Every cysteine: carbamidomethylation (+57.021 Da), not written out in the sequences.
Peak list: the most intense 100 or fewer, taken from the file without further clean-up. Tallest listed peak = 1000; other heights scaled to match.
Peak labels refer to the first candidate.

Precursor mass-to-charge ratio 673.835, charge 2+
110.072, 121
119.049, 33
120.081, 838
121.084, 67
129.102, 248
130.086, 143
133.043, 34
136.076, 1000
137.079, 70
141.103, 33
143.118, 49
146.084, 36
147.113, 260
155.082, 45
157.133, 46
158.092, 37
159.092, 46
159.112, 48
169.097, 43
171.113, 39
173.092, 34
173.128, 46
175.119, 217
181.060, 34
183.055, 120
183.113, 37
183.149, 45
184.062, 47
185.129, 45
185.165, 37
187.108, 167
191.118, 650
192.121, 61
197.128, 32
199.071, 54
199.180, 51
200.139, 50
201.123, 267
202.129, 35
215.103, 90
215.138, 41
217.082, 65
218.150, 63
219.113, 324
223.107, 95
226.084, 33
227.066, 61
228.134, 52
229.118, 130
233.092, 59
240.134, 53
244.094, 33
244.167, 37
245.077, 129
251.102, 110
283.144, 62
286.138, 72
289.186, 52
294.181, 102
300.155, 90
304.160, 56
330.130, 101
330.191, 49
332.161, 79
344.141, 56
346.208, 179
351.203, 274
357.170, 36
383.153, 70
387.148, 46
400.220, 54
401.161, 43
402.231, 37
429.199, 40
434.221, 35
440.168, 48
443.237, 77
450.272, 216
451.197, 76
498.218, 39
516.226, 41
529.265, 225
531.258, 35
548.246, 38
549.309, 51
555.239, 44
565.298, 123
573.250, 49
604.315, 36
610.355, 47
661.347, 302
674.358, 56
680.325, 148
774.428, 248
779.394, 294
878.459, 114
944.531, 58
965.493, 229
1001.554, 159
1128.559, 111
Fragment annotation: y1 (147.113), y2 (294.181), y3 (351.203), y4 (450.272), y5 (565.298), y6 (680.325), y7 (779.394), y8 (878.459), y9 (965.493), y10 (1128.559), b2 (219.113), y1-H2O (129.102), y1-NH3 (130.086), b4-H2O (451.197), a2 (191.118), internal-SV-CO (159.112), internal-SV-H2O (169.097), internal-SV (187.108), internal-VD (215.103), internal-YS-CO (223.107), internal-YS-H2O (233.092), internal-YS (251.102), internal-VDD (330.130), internal-DDVG (387.148), internal-VVDD (429.199), imm F (120.081), imm Y (136.076), imm F iso1 (121.084), imm Y iso1 (137.079), a2 iso1 (192.121)
Top candidate: AFYSVVDDVGFK
Assignment confidence: 99%
Modified residues: none | Explained intensity: 56% | Bond coverage: 10 of 11

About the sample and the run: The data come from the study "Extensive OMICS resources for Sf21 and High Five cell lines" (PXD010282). Organisms in this study: Spodoptera frugiperda and Trichoplusia ni. The sample: strain: Sf21; material: cells; extract: tryptic peptides, high pH reversed-phase prefractionated; method: MaxQuant Andromeda peak list, HCD FTMS. Digestion was done with trypsin. Where isotope peaks gave a fragment's charge, it was converted to its singly charged m/z.